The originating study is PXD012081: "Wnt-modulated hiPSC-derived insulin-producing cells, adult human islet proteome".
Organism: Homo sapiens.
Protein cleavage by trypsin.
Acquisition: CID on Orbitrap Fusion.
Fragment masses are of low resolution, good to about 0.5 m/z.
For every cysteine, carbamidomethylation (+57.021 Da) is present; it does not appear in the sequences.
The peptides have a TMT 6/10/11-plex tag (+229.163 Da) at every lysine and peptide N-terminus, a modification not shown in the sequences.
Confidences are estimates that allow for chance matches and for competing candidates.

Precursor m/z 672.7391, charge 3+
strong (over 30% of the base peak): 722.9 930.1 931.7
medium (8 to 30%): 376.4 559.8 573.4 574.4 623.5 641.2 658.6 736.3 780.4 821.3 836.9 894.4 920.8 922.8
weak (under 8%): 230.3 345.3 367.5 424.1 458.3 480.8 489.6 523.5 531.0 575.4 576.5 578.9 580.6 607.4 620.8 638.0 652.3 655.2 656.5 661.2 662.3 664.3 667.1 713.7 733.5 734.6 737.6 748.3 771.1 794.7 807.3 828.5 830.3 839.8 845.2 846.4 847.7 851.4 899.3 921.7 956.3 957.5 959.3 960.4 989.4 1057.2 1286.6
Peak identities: {"345.3": "b1", "376.4": "y1", "458.3": "b2", "531.0": "y5++", "559.8": "y6++", "573.4": "b3", "574.4": "b3 13C", "641.2": "y7++", "722.9": "y8++", "733.5": "y2", "736.3": "b4", "780.4": "y9++", "821.3": "b10++", "836.9": "y10++"}
Best candidate: DLDYYGTLLKK
Estimated probability: 99%
PTMs: only the fixed ones; Mass error: +2.1 ppm; Matched intensity: 34%; Bond coverage: 8 of 10; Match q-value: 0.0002; From protein: AP-1 complex subunit beta-1 (AP1B1, Q10567); Location: 273-283; Measured neutral mass: 2015.195 Da; Stretches of unproven order: T7-L9